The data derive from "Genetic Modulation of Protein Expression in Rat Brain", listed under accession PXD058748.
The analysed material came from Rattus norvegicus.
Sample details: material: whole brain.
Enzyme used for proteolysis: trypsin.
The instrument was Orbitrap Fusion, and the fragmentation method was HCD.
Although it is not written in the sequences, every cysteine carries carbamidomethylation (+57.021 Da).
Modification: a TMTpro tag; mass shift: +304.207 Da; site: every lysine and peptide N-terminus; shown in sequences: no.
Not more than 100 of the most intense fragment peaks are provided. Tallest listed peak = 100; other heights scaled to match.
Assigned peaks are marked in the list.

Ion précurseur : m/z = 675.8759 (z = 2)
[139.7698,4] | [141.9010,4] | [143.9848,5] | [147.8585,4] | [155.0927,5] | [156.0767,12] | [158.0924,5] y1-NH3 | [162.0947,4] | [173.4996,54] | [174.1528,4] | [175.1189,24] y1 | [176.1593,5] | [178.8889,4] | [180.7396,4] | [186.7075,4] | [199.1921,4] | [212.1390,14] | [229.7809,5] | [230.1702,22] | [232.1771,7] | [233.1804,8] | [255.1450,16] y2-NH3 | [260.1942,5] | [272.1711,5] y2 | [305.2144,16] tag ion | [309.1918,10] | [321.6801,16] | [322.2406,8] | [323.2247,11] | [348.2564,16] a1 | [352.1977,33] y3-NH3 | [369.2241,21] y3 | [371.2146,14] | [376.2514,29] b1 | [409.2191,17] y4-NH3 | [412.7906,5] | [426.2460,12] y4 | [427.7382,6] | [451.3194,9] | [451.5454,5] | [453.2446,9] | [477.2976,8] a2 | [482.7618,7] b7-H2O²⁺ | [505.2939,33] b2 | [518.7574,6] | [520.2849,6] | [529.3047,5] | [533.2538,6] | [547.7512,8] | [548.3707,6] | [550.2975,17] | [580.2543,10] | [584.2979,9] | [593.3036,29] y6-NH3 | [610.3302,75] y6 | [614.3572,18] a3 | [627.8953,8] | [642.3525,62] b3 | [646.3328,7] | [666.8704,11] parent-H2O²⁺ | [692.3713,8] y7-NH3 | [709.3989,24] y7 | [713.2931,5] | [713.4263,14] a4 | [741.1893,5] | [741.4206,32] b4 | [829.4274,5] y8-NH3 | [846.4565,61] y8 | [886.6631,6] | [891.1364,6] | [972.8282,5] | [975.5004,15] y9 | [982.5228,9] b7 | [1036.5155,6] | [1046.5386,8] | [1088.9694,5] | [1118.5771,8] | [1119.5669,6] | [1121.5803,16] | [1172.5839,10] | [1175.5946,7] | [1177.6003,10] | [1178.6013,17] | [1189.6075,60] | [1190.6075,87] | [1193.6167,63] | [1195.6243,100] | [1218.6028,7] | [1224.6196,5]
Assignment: AEHVPSGPPR
Confidence in the match: 99%
Mods: only the fixed ones
Molecular formula: C53[13C]7H96N16[15N]2O17
Calculated mass: 1349.7376 Da
Precursor error: -0.3 ppm
Matched intensity: 43%
Cleavages seen: 8 of 9
Neutral mass: 1349.737 Da